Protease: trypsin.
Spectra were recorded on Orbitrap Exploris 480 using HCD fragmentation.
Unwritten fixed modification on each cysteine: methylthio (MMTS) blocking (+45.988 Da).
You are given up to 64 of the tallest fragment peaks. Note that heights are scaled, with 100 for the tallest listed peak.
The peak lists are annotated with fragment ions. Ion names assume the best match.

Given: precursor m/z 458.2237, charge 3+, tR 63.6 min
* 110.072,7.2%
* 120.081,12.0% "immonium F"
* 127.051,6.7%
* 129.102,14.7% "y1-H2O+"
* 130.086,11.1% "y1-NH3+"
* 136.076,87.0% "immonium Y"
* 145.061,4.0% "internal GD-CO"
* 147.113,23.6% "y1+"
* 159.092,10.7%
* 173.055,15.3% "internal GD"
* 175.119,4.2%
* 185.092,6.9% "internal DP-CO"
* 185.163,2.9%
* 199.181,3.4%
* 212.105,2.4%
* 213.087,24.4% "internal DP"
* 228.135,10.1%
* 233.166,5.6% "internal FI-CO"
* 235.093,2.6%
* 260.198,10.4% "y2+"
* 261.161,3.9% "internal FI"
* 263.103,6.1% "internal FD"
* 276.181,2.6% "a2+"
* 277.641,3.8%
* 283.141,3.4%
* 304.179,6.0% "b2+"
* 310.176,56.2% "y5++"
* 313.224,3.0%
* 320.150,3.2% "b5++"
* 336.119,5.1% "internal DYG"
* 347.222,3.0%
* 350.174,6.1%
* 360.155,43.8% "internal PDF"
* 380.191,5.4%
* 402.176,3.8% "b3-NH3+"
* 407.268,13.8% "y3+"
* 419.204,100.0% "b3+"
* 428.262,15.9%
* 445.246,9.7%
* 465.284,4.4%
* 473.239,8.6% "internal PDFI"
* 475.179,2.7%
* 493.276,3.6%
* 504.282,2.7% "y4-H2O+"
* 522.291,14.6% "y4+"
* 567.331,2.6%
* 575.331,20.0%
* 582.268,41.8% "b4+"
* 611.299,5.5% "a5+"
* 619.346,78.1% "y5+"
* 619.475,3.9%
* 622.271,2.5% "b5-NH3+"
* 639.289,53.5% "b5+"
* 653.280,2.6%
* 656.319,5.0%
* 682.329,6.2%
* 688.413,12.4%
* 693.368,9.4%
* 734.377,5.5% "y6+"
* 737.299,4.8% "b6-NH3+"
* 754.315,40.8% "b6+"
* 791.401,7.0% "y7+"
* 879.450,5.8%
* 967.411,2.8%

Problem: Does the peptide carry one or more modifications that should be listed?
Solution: None.

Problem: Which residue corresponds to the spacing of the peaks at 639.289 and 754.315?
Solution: Difference 115.026, in line with aspartate (D) (residue mass 115.027).

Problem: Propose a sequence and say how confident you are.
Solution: {"RFDYGDPDFIK": 0.99}

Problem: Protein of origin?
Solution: Cytochrome P450 2D3 (Cyp2d3, P12938), residues 197 to 207.